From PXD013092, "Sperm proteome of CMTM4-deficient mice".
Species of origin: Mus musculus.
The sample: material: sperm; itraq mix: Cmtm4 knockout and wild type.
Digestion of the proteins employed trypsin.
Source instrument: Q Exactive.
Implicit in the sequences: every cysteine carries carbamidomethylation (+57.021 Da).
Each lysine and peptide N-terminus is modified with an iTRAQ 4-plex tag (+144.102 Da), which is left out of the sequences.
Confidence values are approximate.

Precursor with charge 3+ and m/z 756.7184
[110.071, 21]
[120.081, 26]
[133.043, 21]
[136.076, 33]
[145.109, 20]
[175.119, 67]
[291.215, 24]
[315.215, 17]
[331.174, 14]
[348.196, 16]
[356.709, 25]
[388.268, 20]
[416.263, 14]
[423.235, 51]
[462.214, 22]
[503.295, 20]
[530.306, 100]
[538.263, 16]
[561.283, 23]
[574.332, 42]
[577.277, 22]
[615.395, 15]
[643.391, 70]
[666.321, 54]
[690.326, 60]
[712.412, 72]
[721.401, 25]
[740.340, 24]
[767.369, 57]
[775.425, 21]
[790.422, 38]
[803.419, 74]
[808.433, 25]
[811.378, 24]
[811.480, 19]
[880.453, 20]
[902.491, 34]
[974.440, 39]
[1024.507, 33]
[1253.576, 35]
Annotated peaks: 175.119 (y1+ +R) | 423.235 (y3+ +TF) | 538.263 (y4+ +D) | 666.321 (y6+ +GA) | 767.369 (y7+ +T) | 880.453 (y8+ +L) | 1024.507 (y10+ +GS) | 1253.576 (y13+ +GGD) | 315.215 (b2+ +GI) | 416.263 (b3+ +T) | 530.306 (b4+ +N) | 643.391 (b5+ +L) | 803.419 (b6+ +C) | 902.491 (b7+ +V) | 388.268 (a3+) | 615.395 (a5+) | 775.425 (a6+) | 120.081 (imm(F)) | 133.043 (imm(C(cam))) | 145.109 (tag ion)
First choice: GITNLCVIGGDGSLTGADTFR, 99%
Mods: only the fixed ones; Elemental formula: C93[13C]3H158N27[15N]O33S; Calculated mass: 2267.1338 Da; Precursor mass error: -0.2 ppm; Share of listed intensity explained: 57%; Bond coverage: 14 of 20; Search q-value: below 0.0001; Protein: ATP-dependent 6-phosphofructokinase, muscle type (Pfkm, P47857); Position in protein: 109-129; Neutral mass: 2267.133 Da